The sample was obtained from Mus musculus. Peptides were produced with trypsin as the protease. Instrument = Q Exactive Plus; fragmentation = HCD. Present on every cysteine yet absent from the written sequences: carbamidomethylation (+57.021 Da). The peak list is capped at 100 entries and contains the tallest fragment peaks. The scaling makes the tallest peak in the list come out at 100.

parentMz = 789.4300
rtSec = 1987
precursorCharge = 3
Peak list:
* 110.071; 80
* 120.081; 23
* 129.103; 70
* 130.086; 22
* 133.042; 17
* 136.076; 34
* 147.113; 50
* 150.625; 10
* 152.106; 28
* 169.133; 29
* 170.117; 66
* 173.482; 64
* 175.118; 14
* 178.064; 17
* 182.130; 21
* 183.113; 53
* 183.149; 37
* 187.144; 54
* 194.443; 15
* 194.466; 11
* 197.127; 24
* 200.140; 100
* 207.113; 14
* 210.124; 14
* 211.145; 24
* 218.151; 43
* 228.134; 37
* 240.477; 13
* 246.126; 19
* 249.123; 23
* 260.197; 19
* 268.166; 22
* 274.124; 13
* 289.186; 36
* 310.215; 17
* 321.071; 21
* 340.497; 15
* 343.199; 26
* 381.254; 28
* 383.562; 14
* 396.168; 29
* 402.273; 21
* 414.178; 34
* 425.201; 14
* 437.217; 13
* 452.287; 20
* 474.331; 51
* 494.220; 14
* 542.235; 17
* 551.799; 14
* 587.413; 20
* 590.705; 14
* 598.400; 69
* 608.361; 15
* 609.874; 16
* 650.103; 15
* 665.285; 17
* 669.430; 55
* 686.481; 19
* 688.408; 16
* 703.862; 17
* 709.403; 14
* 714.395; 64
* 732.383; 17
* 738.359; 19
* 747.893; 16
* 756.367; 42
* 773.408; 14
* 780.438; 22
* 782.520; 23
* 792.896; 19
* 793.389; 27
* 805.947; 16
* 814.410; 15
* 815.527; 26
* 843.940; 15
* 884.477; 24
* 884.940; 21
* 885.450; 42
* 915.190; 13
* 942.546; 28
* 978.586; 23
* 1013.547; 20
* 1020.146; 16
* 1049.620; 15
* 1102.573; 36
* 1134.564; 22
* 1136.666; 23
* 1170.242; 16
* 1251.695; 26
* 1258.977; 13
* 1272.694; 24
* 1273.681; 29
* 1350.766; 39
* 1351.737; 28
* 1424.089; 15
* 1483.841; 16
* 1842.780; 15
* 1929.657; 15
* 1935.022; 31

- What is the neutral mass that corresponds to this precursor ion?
  The neutral mass is 2365.268 Da, from (m/z − 1.00728) × 3.

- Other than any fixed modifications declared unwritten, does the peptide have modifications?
  Yes. Modification(s): hydroxyisobutyrylation on K6.

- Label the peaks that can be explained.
  110.071 = immonium H, 120.081 = immonium F, 129.103 = y1-H2O, 130.086 = y1-NH3, 133.042 = immonium C(cam), 147.113 = y1, 200.140 = y2-H2O, 218.151 = y2, 249.123 = a2, 268.166 = int PIG, 289.186 = y3, 310.215 = int PVL, 343.199 = int GAK[+86.0368], 396.168 = b3-H2O, 402.273 = y4, 414.178 = b3, 452.287 = int PVLAA, 542.235 = b5, 551.799 = y10^2+, 598.400 = y6, 669.430 = y7, 703.862 = b12-H2O^2+, 738.359 = b6-H2O, 756.367 = b6, 782.520 = y8, 792.896 = b13^2+, 805.947 = y15^2+, 884.477 = b7, 884.940 = b15^2+, 942.546 = y9, 1102.573 = y10, 1272.694 = y12

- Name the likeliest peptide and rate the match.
    EFHGAK[+86.0368]KPIGLCCIAPVLAAK, probability 90%

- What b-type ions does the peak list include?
  b3, b5, b6, b7, b13 and b15.